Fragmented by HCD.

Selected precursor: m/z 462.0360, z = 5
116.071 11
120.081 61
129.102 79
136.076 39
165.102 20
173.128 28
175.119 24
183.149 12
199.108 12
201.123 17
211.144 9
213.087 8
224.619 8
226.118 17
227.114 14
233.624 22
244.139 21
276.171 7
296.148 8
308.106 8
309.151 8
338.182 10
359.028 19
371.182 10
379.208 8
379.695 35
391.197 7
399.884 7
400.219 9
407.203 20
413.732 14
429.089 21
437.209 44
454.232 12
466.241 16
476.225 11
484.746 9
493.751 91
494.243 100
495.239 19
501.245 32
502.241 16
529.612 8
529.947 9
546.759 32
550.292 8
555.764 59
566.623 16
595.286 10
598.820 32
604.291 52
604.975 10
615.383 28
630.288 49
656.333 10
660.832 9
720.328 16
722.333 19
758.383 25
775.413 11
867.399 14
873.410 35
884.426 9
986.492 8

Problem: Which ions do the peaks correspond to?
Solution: y_1 = 175.119; y_2 = 338.182; y_3 = 501.245; y_4 = 630.288; y_5 = 758.383; y_5(2+) = 379.695; y_6 = 873.410; y_6(2+) = 437.209; y_7 = 986.492; y_7(2+) = 493.751; y_8(2+) = 550.292; y_9(2+) = 598.820; y_10(2+) = 656.333; y_12(3+) = 529.612; y_14(3+) = 604.975; b_2 = 244.139; b_3 = 407.203; b_5(2+) = 296.148; b_6 = 720.328; b_7 = 867.399; b_9(2+) = 555.764; b_10(2+) = 604.291; b_11(2+) = 660.832; y_5-NH3(2+) = 371.182; y_7-H2O(2+) = 484.746; b_2-NH3 = 227.114; b_4-H2O = 476.225; b_9-H2O(2+) = 546.759; b_10-H2O(2+) = 595.286; a_3 = 379.208; int(PL-CO) = 183.149; int(PL) = 211.144; int(DP) = 213.087; int(FK) = 276.171; int(FKD) = 391.197; immonium F = 120.081; immonium Y = 136.076; y_12(3+)+i = 529.947

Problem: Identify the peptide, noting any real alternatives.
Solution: SRYSPEFKDPLIDKEYYR
Reliability: 99%

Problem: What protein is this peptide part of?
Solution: Small ribosomal subunit protein uS7m (MRPS7, Q9Y2R9), residues 35 to 52.

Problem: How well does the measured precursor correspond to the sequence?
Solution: That is an error of +2.5 ppm, since the calculated m/z is 462.0349.